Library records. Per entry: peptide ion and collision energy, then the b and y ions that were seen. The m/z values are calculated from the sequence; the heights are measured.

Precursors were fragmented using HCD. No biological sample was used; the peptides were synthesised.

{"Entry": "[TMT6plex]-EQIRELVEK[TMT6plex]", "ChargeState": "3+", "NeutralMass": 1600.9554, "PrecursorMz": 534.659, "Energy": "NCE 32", "MZ": [505.318, 604.387, 376.276, 378.732, 443.253, 487.271, 613.851, 717.471, 600.355, 846.513, 359.213, 499.795, 622.382, 549.329, 558.353], "RelativeIntensity": [100, 64, 43, 43, 43, 36, 36, 36, 29, 29, 21, 21, 21, 14, 14], "annotation": ["y2", "y3", "y1", "b4^2+", "b5^2+", "b2", "b8^2+", "y4", "b3", "y5", "b1", "b6^2+", "y8^2+", "b7^2+", "y7^2+"]}

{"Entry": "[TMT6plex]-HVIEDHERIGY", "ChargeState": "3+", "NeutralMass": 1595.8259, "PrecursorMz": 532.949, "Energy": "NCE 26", "MZ": [823.451, 466.298, 387.698, 1018.459, 637.330, 445.212, 708.424, 889.416, 774.389, 367.229, 579.382, 509.733, 508.288, 480.759, 412.229, 182.081, 354.716, 566.275, 290.194, 1131.543, 239.103, 623.331, 233.652, 545.280, 615.809], "RelativeIntensity": [100, 98, 87, 86, 78, 69, 65, 65, 64, 50, 40, 36, 31, 28, 27, 26, 21, 21, 16, 16, 15, 15, 12, 12, 8], "annotation": ["b5", "b2", "y6^2+", "y8", "y5", "y7^2+", "b4", "y7", "y6", "b1", "b3", "y8^2+", "y4", "b6^2+", "b5^2+", "y1", "b4^2+", "y9^2+", "b3^2+", "y9", "y2", "b8^2+", "b2^2+", "b7^2+", "y10^2+"]}

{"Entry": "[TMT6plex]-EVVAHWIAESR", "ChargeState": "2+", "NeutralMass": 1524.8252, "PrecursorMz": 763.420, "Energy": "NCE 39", "MZ": [359.213, 628.387, 262.151, 175.119, 383.226, 458.281, 557.350, 765.446, 476.266, 761.394, 969.490, 898.453, 1068.558, 575.315, 1167.627, 462.231, 568.327, 951.525, 1064.609, 676.364], "RelativeIntensity": [100, 66, 52, 44, 44, 44, 37, 37, 33, 17, 17, 14, 14, 13, 13, 10, 7, 7, 4, 3], "annotation": ["b1", "b4", "y2", "y1", "b5^2+", "b2", "b3", "b5", "b6^2+", "y6", "y8", "y7", "y9", "y5", "y10", "y4", "b8^2+", "b6", "b7", "b10^2+"]}

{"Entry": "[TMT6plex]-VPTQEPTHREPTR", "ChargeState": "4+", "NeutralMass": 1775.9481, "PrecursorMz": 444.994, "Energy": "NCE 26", "MZ": [497.265, 561.786, 329.239, 625.815, 527.339, 331.846, 655.398, 448.738, 784.440, 373.219, 175.119, 398.215, 676.339], "RelativeIntensity": [100, 33, 31, 18, 15, 13, 12, 5, 4, 3, 2, 2, 2], "annotation": ["y8^2+", "y9^2+", "b1", "y10^2+", "b3", "y8^3+", "b4", "y7^2+", "b5", "y3", "y1", "y6^2+", "y11^2+"]}

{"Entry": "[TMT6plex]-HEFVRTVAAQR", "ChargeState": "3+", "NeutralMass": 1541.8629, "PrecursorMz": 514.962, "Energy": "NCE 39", "MZ": [175.119, 585.335, 645.368, 620.854, 445.252, 496.272, 524.307, 684.883, 643.340, 500.282, 322.174, 367.229, 449.758, 544.320, 588.828, 374.215, 549.817, 248.639, 742.409, 450.772], "RelativeIntensity": [100, 71, 71, 64, 57, 57, 57, 50, 43, 36, 29, 29, 29, 29, 29, 21, 21, 14, 14, 7], "annotation": ["y1", "b8^2+", "y6", "b9^2+", "y4", "b2", "y9^2+", "b10^2+", "b3", "b6^2+", "b3^2+", "b1", "b5^2+", "y5", "y10^2+", "y3", "b7^2+", "b2^2+", "b4", "y8^2+"]}